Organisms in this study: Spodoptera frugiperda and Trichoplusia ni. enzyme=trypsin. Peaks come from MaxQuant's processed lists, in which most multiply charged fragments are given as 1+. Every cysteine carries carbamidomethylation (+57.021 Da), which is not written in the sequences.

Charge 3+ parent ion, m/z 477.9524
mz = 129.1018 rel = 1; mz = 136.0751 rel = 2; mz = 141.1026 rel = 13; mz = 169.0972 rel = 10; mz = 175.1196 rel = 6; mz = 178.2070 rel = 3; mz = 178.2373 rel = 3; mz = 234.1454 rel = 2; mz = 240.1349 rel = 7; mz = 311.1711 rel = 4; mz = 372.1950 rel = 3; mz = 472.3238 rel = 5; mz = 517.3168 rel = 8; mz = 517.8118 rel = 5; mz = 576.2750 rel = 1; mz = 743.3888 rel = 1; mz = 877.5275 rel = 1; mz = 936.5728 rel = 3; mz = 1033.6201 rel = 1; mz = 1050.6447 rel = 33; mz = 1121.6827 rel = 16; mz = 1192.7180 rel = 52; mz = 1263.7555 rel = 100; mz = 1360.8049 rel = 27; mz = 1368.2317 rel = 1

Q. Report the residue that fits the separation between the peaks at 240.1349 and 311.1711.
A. The observed gap, 71.0362, agrees with the residue mass of alanine (A), 71.0371.

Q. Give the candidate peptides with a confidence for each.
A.
1) APAAAPPLRDALLR | 0.99

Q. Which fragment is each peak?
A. 1263.7555 (y12), 1192.7180 (y11), 1050.6447 (y9), 1360.8049 (y13), 1121.6827 (y10), 141.1026 (a2), 169.0972 (b2), 517.3168 (y9-17(2+)), 240.1349 (b3), 175.1196 (y1), 472.3238 (y4), 311.1711 (b4), 936.5728 (y8-17), 1033.6201 (y9-17)